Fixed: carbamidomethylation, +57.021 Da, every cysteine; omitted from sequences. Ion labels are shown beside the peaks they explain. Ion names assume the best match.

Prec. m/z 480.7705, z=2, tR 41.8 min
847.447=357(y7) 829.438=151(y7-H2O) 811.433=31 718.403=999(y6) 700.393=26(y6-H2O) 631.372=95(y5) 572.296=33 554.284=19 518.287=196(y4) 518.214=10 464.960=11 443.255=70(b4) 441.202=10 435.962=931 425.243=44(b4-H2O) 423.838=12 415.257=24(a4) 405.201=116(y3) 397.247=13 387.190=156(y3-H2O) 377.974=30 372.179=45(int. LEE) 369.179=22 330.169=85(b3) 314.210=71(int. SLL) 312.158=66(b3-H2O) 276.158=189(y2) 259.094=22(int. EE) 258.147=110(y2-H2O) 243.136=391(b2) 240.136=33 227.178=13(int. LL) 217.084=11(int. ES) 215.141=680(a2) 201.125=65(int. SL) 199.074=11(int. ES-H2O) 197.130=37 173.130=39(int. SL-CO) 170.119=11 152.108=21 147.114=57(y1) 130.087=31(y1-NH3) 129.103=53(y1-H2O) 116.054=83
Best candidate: LESLLEEK (good); alternatively IQ[Deamidated]SLLEEK (speculative)
Formula: C42H73N9O16 | Explained intensity: 76% | Measured neutral mass: 959.526 Da

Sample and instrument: The specimen is from Homo sapiens. Spectra were acquired by HCD fragmentation.